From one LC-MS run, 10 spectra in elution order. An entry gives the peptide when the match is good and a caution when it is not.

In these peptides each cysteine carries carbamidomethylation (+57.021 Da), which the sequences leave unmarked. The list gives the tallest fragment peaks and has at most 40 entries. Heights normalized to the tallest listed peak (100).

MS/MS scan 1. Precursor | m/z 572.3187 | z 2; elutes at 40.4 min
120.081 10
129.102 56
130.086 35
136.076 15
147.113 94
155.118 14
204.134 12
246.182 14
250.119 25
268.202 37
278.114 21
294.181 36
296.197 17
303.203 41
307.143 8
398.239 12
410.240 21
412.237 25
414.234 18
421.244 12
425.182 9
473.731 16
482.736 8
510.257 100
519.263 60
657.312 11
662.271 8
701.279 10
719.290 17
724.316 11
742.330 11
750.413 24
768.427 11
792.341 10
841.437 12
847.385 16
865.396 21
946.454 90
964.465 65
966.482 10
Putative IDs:
  RCPATAIAVGK (likely, 80%)
Identified fragments:
mz,ion
129.102,y_1-H2O
130.086,y_1-NH3
147.113,y_1
204.134,y_2
303.203,y_3
657.312,b_6
841.437,b_8

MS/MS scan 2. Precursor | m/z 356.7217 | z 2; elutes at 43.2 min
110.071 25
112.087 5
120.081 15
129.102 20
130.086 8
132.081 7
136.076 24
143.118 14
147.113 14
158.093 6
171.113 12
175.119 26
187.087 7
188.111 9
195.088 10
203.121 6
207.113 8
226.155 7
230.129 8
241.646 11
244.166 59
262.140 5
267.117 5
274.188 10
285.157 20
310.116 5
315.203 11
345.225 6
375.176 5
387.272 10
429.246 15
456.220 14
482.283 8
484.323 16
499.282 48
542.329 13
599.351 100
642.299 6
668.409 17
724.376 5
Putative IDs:
  IGINAPK (probable, 95%)
Identified fragments:
mz,ion
129.102,y_1-H2O
130.086,y_1-NH3
143.118,a_2
147.113,y_1
171.113,b_2
226.155,y_2-H2O
244.166,y_2
285.157,int. GIN
315.203,y_3
429.246,y_4
542.329,y_5
599.351,y_6

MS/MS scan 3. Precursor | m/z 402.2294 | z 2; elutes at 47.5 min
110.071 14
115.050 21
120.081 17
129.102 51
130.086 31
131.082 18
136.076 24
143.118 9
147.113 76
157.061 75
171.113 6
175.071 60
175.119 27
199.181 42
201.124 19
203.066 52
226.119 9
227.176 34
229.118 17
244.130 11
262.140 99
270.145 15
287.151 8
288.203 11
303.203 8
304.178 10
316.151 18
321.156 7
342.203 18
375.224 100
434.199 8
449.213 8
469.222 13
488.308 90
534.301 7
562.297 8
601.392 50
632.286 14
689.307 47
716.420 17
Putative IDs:
  SDIILDK (confident, 98%)
Identified fragments:
mz,ion
129.102,y_1-H2O
130.086,y_1-NH3
147.113,y_1
175.071,a_2
199.181,int. II-CO
201.124,int. DI-CO
203.066,b_2
227.176,int. II
229.118,int. DI
244.130,y_2-H2O
262.140,y_2
316.151,b_3
342.203,int. DII
375.224,y_3
488.308,y_4
601.392,y_5
716.420,y_6

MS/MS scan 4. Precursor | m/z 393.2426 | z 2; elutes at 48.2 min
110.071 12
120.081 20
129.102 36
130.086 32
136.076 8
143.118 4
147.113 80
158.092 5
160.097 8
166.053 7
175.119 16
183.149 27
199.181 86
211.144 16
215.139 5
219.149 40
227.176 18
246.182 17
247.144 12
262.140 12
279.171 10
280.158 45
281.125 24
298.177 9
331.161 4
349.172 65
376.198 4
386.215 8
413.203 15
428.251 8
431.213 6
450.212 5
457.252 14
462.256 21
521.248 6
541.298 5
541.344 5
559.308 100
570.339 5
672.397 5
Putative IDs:
  ILPISDK (confident, 99%)
Identified fragments:
mz,ion
129.102,y_1-H2O
130.086,y_1-NH3
147.113,y_1
183.149,int. LP-CO
199.181,a_2
211.144,int. LP
227.176,b_2
262.140,y_2
280.158,y_5(2+)
298.177,int. PIS
331.161,y_3-H2O
349.172,y_3
413.203,int. PISD
462.256,y_4
541.298,y_5-H2O
559.308,y_5
672.397,y_6

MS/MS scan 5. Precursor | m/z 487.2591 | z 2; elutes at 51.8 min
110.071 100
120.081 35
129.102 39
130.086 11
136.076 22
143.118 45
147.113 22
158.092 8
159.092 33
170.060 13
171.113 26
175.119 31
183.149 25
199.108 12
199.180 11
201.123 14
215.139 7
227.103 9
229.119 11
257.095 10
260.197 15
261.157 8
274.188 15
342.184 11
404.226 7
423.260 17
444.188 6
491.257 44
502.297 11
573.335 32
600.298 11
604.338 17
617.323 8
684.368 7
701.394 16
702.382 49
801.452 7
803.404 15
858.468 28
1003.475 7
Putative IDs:
  GIWQEVNK (likely, 75%)
Identified fragments:
mz,ion
129.102,y_1-H2O
130.086,y_1-NH3
143.118,a_2
147.113,y_1
159.092,imm W
171.113,b_2
261.157,y_2
444.188,int. WQE
600.298,y_5-NH3
617.323,y_5
803.404,y_6
Likely also present: TPEGDFRDIAHPISSAAR/4 at m/z 485.75, with y_1 175.119, b_2 199.108, y_4 404.226, y_5 491.257, y_6 604.338, y_7 701.394

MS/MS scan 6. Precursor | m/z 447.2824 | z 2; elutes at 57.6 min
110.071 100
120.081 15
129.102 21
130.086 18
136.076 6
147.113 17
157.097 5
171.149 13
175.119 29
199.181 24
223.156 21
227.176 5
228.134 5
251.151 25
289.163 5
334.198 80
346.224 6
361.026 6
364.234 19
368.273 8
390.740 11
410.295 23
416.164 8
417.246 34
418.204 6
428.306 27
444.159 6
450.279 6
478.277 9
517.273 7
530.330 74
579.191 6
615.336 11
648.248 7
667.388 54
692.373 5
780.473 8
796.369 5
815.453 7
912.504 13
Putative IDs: unassigned

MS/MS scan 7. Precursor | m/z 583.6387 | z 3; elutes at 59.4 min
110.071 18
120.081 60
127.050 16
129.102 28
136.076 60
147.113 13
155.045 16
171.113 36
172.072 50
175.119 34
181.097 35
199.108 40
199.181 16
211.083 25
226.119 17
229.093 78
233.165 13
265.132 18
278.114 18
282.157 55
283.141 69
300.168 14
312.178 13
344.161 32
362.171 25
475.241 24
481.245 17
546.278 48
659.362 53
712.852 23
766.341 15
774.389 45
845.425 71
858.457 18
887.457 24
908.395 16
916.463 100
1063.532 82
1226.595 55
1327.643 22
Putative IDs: not identified

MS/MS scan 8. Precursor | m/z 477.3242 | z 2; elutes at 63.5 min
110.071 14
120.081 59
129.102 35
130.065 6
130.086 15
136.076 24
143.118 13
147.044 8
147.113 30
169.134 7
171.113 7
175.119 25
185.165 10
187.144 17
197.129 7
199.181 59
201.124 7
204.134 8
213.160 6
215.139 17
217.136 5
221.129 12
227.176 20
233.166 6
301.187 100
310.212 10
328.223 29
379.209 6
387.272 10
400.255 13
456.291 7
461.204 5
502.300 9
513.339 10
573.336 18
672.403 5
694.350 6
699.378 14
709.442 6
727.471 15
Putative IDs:
  LLTILVPGK (confident, 99%)
Identified fragments:
mz,ion
129.102,y_1-H2O
130.086,y_1-NH3
147.113,y_1
169.134,int. VP-CO
185.165,int. LV-CO
187.144,int. LT-CO
197.129,int. VP
199.181,a_2
204.134,y_2
213.160,int. LV
215.139,int. LT
227.176,b_2
301.187,y_3
310.212,b_3-H2O
328.223,b_3
400.255,y_4
513.339,y_5
727.471,y_7
Likely also present: TQPYAEAVADLVR/3 at m/z 478.25, with y_1 175.119, y_3 387.272, y_4 502.300, y_5 573.336, y_6 672.403

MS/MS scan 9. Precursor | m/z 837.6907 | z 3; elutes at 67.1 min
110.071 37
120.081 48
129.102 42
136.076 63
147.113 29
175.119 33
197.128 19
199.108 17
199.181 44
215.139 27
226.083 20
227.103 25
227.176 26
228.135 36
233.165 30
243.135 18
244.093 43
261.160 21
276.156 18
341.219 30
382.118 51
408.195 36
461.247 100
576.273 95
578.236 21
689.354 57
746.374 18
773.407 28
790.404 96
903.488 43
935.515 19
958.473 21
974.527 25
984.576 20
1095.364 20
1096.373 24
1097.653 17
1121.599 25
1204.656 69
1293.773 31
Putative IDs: unassigned

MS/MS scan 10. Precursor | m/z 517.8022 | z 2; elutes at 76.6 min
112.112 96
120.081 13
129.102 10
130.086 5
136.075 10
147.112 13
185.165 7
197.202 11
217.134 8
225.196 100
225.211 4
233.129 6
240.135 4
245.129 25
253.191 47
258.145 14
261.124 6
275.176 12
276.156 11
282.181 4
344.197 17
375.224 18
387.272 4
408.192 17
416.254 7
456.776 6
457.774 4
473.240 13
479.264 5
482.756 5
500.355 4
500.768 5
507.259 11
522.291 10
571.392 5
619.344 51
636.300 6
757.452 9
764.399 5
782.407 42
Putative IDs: none found

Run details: Derived from Dehalobacter restrictus. Proteolysis: trypsin. These are HCD spectra acquired on Orbitrap Exploris 480.